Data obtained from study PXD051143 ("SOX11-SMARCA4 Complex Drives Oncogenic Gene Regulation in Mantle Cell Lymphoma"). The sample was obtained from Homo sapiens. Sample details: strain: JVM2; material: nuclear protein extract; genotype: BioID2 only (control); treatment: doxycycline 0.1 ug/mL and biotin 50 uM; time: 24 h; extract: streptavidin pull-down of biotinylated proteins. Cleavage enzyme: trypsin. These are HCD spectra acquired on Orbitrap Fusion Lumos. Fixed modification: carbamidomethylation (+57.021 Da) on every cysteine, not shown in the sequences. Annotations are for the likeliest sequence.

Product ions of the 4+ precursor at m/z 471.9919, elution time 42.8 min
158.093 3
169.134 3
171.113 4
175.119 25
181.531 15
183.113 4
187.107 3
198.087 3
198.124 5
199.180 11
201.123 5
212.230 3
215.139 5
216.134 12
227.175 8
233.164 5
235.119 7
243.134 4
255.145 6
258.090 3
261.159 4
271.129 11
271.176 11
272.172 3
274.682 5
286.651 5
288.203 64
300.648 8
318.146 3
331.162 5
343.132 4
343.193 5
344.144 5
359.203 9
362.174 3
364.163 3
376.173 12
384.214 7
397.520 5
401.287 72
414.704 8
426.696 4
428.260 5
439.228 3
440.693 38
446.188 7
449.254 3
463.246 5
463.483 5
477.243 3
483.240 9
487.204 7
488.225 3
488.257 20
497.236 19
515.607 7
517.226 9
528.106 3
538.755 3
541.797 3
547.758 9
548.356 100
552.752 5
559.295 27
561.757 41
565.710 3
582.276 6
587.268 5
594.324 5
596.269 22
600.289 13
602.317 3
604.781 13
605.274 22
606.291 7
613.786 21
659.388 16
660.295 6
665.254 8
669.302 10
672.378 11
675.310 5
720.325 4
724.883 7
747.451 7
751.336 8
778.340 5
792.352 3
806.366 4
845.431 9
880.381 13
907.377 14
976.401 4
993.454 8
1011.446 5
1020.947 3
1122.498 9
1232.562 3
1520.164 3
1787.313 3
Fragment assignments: y1 +R = 175.119, y2 +L = 288.203, y3 +I = 401.287, y4 +F = 548.356, y4++ = 274.682, b2 +SK = 216.134, b3 +D = 331.162, b4 +D = 446.188, b5 +A = 517.226, b7 +PH = 751.336, b7++ = 376.173, b8 +E = 880.381, b8++ = 440.693, b9++ +L = 497.236, b10 +E = 1122.498, b10++ = 561.757, b11++ +S = 605.274, b12++ +Q = 669.302, y1-NH3 = 158.093, y2-NH3 = 271.176, y5-NH3 = 659.388, y9-NH3++ = 559.295, b2-H2O = 198.124, b6-H2O = 596.269, b10-H2O++ = 552.752, b12-H2O++ = 660.295, int. IL-CO = 199.180, int. EL-CO = 215.139, int. IL = 227.175, int. FI-CO = 233.164, int. PH = 235.119, int. EL = 243.134, int. FI = 261.159, int. PHE = 364.163, int. PHEL = 477.243, int. PHELE = 606.291
Candidates:
1. SKDDAPHELESQFILR	0.99
Mods: none
Formula: C82H129N23O28
Calculated monoisotopic mass: 1883.9377 Da
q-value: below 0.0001
Taxon: Homo sapiens
Measured neutral mass: 1883.938 Da
Order not fixed by the main ion series: S1-K2, P6-H7